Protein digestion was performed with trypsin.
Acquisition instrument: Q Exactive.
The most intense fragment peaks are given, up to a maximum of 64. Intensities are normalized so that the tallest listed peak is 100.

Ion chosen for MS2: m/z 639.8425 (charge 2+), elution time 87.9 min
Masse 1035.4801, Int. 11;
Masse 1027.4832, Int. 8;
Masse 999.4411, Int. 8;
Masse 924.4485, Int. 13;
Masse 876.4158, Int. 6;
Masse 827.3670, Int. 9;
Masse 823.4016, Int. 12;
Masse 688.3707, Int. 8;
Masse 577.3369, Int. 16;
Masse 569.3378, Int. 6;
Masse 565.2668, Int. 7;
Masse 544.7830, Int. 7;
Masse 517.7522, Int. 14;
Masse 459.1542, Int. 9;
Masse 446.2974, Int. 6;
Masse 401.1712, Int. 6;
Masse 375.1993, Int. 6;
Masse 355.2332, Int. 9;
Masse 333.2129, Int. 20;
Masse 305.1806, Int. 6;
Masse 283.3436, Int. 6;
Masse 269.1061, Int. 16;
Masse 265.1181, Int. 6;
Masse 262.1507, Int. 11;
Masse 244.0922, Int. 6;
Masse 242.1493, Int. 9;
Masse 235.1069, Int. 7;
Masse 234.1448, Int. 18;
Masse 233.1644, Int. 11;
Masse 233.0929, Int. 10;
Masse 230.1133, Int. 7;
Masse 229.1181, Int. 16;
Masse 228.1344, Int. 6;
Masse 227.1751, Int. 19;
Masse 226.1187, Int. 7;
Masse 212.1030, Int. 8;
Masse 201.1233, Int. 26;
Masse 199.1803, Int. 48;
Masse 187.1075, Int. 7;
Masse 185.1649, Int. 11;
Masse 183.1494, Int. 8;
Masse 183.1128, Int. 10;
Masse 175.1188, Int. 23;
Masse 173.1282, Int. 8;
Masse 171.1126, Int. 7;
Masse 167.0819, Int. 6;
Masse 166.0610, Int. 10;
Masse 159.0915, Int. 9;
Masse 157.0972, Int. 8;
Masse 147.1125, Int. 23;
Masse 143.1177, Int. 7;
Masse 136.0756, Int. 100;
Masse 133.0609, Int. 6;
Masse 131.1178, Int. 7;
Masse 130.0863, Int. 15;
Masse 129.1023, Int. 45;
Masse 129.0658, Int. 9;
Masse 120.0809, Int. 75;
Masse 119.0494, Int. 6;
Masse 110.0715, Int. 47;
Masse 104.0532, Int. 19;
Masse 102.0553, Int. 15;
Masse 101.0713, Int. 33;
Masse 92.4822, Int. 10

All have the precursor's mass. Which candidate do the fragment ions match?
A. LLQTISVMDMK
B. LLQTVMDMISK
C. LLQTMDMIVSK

Final answer: C, LLQTMDMIVSK. b and y ion matches: 5 for A, 6 for B and 9 for C.

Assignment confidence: 99%
Ion assignments: y1 147.1125, y2 234.1448, y3 333.2129, y4 446.2974, y5 577.3369, y7 823.4016, y8 924.4485, b2 227.1751, b3 355.2332, y1-H2O 129.1023, y1-NH3 130.0863, y9-NH3 1035.4801, y9-H2O 2+ 517.7522, a2 199.1803, immonium Q 101.0713, immonium M 104.0532